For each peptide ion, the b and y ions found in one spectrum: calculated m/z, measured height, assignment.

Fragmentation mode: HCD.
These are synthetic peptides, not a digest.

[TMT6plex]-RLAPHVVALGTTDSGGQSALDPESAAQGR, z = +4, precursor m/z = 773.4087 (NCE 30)
175.119 40 y1
232.140 60 y2
360.199 50 y3
402.756 30 b5^2
408.204 270 y8^2
431.236 80 y4
452.290 80 b6^2
465.717 30 y9^2
501.824 130 b7^2
502.273 40 y5
520.974 60 b13^3
537.343 160 b8^2
549.984 40 b14^3
568.991 30 b15^3
570.393 10 b3
587.998 90 b16^3
589.305 170 y6
593.885 190 b9^2
622.395 100 b10^2
630.685 100 b17^3
659.695 200 b18^3
672.919 140 b11^2
683.374 30 b19^3
718.348 60 y7
723.443 60 b12^2
759.411 90 b21^3
780.957 330 b13^2
815.401 999 y8
824.473 180 b14^2
852.983 150 b15^2
881.494 300 b16^2
903.573 20 b6
930.428 480 y9
945.523 200 b17^2
989.039 70 b18^2
1024.558 200 b19^2
1043.512 330 y10
1081.100 80 b20^2
1114.549 130 y11
1138.613 280 b21^2
1201.581 140 y12

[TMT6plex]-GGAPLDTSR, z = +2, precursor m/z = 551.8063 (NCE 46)
175.119 859 y1
262.151 90 y2
287.192 90 b1
344.213 290 b2
363.199 809 y3
415.250 999 b3
478.226 60 y4
512.303 80 b4
625.387 140 b5
688.362 100 y6
740.414 370 b6

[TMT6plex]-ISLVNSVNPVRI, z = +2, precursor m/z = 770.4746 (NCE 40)
288.203 169 y2
343.254 999 b1
430.286 907 b2
484.324 353 y4
543.370 738 b3
598.367 138 y5
642.439 584 b4
697.436 77 y6
704.927 77 b11^2
784.468 123 y7
843.514 415 b6
898.510 169 y8
942.582 154 b7
997.579 215 y9
1056.625 323 b8
1110.663 92 y10
1197.695 476 y11

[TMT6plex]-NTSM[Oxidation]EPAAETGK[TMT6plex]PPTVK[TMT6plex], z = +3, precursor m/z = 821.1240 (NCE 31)
337.226 20 y4^2
344.213 90 b1
376.276 140 y1
385.752 230 y5^2
445.261 70 b2
475.344 40 y2
532.293 40 b3
564.381 50 y6^2
576.392 40 y3
592.892 100 y7^2
643.416 210 y8^2
673.445 120 y4
679.328 30 b4
707.937 50 y9^2
743.456 50 y10^2
770.497 999 y5
808.371 160 b5
827.501 320 y12^2
846.437 789 b12^2
892.022 40 y13^2
894.964 30 b13^2
965.540 20 y14^2
976.461 30 b7
994.014 30 b15^2
1009.056 40 y15^2
1043.548 50 b16^2
1047.498 20 b8
1059.579 50 y16^2
1176.540 60 b9
1184.777 30 y7
1277.588 20 b10
1285.824 20 y8
1334.610 20 b11
1414.867 10 y9
1691.867 30 b12

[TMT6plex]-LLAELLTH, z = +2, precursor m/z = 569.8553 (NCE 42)
156.077 999 y1
257.124 250 y2
343.254 260 b1
370.208 20 y3
456.338 250 b2
527.375 270 b3
656.418 879 b4
769.502 300 b5
882.586 50 b6

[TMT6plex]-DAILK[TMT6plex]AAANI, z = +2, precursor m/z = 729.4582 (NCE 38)
132.102 20 y1
246.145 60 y2
345.197 579 b1
416.234 519 b2
500.334 629 b5^2
529.318 529 b3
535.852 659 b6^2
571.371 999 b7^2
606.889 679 b8^2
642.402 350 b4
663.911 629 b9^2
816.514 230 y6
929.598 160 y7
999.660 40 b5
1042.682 60 y8
1070.697 30 b6
1113.719 120 y9
1141.734 30 b7

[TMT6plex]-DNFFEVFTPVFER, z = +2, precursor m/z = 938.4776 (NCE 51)
175.119 669 y1
304.162 70 y2
345.197 999 b1
451.230 40 y3
459.240 779 b2
606.308 789 b3
647.351 90 y5
709.361 30 y11^2
748.399 10 y6
753.377 440 b4
882.419 579 b5
981.488 70 b6
994.536 10 y8

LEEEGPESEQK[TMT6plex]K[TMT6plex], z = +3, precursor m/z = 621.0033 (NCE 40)
243.134 729 b2
367.270 150 y2^2
372.177 120 b3
376.276 390 y1
431.300 330 y3^2
495.821 220 y4^2
539.337 789 y5^2
603.858 270 y6^2
652.385 659 y7^2
680.895 999 y8^2
733.534 60 y2
745.417 290 y9^2
809.938 220 y10^2
861.592 60 y3
874.459 50 y11^2
1077.667 70 y5

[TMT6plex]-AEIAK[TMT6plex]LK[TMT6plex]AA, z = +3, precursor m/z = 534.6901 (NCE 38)
301.207 534 b1
430.250 999 b2
486.318 626 b5^2
494.850 323 y5^2
518.350 575 y3
530.368 555 y6^2
542.860 343 b6^2
543.334 565 b3
586.910 968 y7^2
614.371 303 b4
631.434 555 y4
651.431 908 y8^2
988.692 81 y5
1059.729 71 y6